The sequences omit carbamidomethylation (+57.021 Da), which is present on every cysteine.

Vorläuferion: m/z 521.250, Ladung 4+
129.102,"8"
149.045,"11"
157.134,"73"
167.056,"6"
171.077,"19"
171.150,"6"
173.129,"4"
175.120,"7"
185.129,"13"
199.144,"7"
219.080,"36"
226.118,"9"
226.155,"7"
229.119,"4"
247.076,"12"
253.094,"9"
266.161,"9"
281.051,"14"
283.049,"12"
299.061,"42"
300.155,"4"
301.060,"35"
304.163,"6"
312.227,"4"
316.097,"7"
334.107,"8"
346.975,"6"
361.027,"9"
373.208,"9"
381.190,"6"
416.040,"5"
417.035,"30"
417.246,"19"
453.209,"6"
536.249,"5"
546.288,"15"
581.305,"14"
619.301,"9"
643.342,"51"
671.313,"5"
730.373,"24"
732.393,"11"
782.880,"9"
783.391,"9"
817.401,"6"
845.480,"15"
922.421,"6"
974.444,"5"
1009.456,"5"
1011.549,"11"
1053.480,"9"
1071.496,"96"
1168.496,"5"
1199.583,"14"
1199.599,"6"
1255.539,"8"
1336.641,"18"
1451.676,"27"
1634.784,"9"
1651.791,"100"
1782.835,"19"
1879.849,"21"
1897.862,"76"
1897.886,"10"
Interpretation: AIDMSIDHKPEDSPELER
Match probability: 99%
Runners-up: -
Chemical formula: C87H140N24O33S; Calculated monoisotopic mass: 2080.9735 Da; Share of listed intensity explained: 68%; Bonds covered: 16 of 17; Source protein: protein-serine/threonine phosphatase (LOC113505975, A0A7E5WWV2); Position in protein: 485-502; Organism: Trichoplusia ni; Measured neutral mass: 2080.971 Da
What each peak is: 157.13 -> a_2 | 175.12 -> y_1 | 185.13 -> b_2 | 219.08 -> internal-MS | 226.16 -> internal-KP | 229.12 -> internal-ID | 247.08 -> internal-DM | 253.09 -> internal-DH | 266.16 -> internal-HK | 300.16 -> b_3 | 304.16 -> y_2 | 316.10 -> internal-DMS-H2O | 334.11 -> internal-DMS | 381.19 -> internal-DHK | 417.25 -> y_3 | 453.21 -> internal-SIDH | 536.25 -> y_9^2 | 546.29 -> y_4 | 619.30 -> b_11^2 | 643.34 -> y_5 | 730.37 -> y_6 | 782.88 -> y_13^2 | 817.40 -> y_14-H2O^2 | 974.44 -> y_8 | 1053.48 -> y_9-H2O | 1071.50 -> y_9 | 1199.58 -> y_10 | 1336.64 -> y_11 | 1451.68 -> y_12 | 1634.78 -> y_14-NH3 | 1651.79 -> y_14 | 1782.84 -> y_15 | 1879.85 -> y_16-H2O | 1897.86 -> y_16

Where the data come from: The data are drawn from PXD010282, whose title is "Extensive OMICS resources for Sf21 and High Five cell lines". The study covers Spodoptera frugiperda and Trichoplusia ni. Sample details: strain: High Five; material: cells; extract: tryptic peptides, high pH reversed-phase prefractionated; method: MaxQuant Andromeda peak list, HCD FTMS. The digesting enzyme was trypsin. Fragments with a clear isotope pattern were recalculated as singly charged ions.